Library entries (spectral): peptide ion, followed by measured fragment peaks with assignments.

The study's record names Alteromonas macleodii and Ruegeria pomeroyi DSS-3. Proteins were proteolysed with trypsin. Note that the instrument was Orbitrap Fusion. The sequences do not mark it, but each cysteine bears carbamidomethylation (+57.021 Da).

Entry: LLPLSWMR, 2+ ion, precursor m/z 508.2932
158.09(5) y1-NH3
159.09(9) W immonium
175.10(2)
175.12(32) y1
183.15(57) internal LP-CO
187.11(18)
199.18(52) a2
201.12(2) internal LS
211.14(18) internal LP
215.14(2)
216.10(2)
227.17(14) b2
229.12(2)
246.12(2) internal SW-CO
274.12(5) internal SW
289.13(8) y2-NH3
298.18(6) internal PLS
306.16(8) y2
321.16(4)
338.18(6)
386.20(6) y6-H2O++
395.16(2)
395.21(31) y6++
442.09(2)
451.26(12)
475.21(4) y3-NH3
492.24(9) y3
523.26(2)
562.31(3)
563.30(2)
579.27(97) y4
650.34(2)
666.36(8)
667.35(2)
674.34(2) y5-H2O
692.35(47) y5
771.40(4) y6-H2O
772.38(6) y6-NH3
779.44(4)
789.41(100) y6
Est. probability: 99%

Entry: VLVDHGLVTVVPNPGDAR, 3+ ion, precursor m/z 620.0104
167.08(6)
175.12(12) y1
183.15(25)
184.11(6) internal PN-CO
191.08(8)
211.14(10)
212.10(24) internal PN
213.16(5) b2
246.16(45) y2
282.18(6)
298.13(5)
322.15(6)
363.68(15) y7++
421.25(9)
421.75(19)
458.76(9) b9-H2O++
498.23(6) y5-NH3
501.30(11)
515.26(47) y5
629.30(10) y6
704.37(6)
706.42(5) a7
720.88(11)
721.38(13)
726.35(100) y7
734.42(17) b7
756.89(6)
821.42(6)
825.42(8) y8
833.49(18) b8
841.49(17)
842.49(38)
864.43(8)
864.93(14)
916.52(39) b9-H2O
934.53(13) b9
1015.59(16) b10-H2O
1033.60(9) b10
1052.64(5)
1132.67(7) b11
Est. probability: 99%

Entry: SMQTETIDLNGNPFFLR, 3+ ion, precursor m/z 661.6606
157.13(11)
158.09(6) y1-NH3
171.11(6)
175.12(39) y1
186.09(14)
187.11(11)
187.14(15) internal TI-CO
191.08(31) a2
197.13(12) internal TI-H2O
201.12(30) internal ID-CO
213.09(15) internal TE-H2O
215.14(12) internal TI
217.13(13) internal PF-CO
219.08(13) b2
228.13(6) internal LN
229.12(17) internal ID
230.11(7) internal QT
231.10(12) internal TE
242.15(10)
244.16(12)
245.13(15) internal PF
271.18(29) y2-NH3
288.20(11) y2
299.17(16)
340.20(28) y5++
347.14(14) b3
380.20(14)
435.27(19) y3
448.26(53)
582.34(19) y4
679.39(100) y5
681.39(12)
714.35(12)
775.41(6)
781.42(15)
793.43(13) y6
850.45(27) y7
912.47(18)
964.49(22) y8
1192.61(7) y10
Est. probability: 99%

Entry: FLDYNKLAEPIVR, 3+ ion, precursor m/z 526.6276
158.09(14) y1-NH3
159.09(31)
171.11(34)
175.12(67) y1
185.16(96)
187.14(30)
201.12(36)
213.16(90)
215.14(14)
226.12(43)
228.13(61)
229.12(14)
233.16(86) a2
243.14(15)
251.10(43)
255.14(15)
261.16(14) b2
272.17(15)
279.10(17)
312.23(15)
313.22(32) internal KLA
372.22(39)
385.25(36)
484.32(78) y4
485.25(30)
498.34(18)
500.28(21)
571.32(38)
613.37(29) y5
614.29(67)
619.30(30)
629.32(47)
684.40(91) y6
713.36(94)
742.41(86)
797.49(71) y7
841.48(97)
883.47(47)
925.58(17) y8
940.49(100)
Est. probability: 99%